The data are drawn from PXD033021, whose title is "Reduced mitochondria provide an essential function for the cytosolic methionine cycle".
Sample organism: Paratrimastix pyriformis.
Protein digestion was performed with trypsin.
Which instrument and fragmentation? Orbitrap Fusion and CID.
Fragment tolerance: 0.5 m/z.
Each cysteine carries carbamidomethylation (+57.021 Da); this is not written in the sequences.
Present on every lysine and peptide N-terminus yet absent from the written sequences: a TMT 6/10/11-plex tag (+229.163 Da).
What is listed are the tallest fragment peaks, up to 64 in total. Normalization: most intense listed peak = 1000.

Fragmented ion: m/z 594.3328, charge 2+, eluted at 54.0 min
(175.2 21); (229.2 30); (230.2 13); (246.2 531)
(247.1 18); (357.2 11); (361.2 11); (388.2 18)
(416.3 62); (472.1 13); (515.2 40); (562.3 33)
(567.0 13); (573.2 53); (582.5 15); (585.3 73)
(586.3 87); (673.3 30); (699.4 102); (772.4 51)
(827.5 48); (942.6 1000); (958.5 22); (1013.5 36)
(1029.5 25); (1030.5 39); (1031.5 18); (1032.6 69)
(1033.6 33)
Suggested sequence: GEVAIQDAR [confident, 99%]
Calculated mass: 1186.6509 Da; Precursor mass error: +0.1 ppm; Measured neutral mass: 1186.651 Da; Peptide ends: one end was not made by the enzyme
Ion assignments: b(7) 942.6, y(2) 246.2, b(5) 699.4, b(4) 586.3, b(2) 416.3, y(7) 772.4, b(6) 827.5, b(3) 515.2, b(8) 1013.5, y(2)-NH3 229.2, y(6) 673.3, y(1) 175.2, a(2) 388.2, y(4)-NH3 472.1, y(3) 361.2